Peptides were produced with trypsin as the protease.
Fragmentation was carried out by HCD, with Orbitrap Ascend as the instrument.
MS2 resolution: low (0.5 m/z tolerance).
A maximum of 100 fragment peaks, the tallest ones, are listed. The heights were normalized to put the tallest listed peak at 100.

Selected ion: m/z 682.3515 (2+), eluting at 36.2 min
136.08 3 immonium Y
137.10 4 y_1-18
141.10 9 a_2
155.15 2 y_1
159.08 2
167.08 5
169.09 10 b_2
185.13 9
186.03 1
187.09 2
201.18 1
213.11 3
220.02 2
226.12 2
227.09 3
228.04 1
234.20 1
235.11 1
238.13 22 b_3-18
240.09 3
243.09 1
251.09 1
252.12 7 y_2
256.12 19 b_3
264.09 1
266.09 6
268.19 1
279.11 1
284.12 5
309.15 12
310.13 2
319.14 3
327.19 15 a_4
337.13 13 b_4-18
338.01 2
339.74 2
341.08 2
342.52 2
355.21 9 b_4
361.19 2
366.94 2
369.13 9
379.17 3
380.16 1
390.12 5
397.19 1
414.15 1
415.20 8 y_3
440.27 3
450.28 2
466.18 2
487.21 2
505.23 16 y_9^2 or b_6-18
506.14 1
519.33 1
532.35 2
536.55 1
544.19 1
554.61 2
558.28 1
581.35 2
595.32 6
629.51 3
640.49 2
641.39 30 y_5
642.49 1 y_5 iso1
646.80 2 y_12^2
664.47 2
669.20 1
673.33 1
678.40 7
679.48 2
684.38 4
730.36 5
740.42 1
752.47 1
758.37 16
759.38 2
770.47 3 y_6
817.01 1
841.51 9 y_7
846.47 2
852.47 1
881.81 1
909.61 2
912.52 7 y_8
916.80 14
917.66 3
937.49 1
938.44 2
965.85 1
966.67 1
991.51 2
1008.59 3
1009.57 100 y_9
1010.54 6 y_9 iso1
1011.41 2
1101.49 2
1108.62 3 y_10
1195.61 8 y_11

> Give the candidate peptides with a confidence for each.
APSVPAAEPEYPK[Label:13C(6)15N(2)]
Probability correct: 99%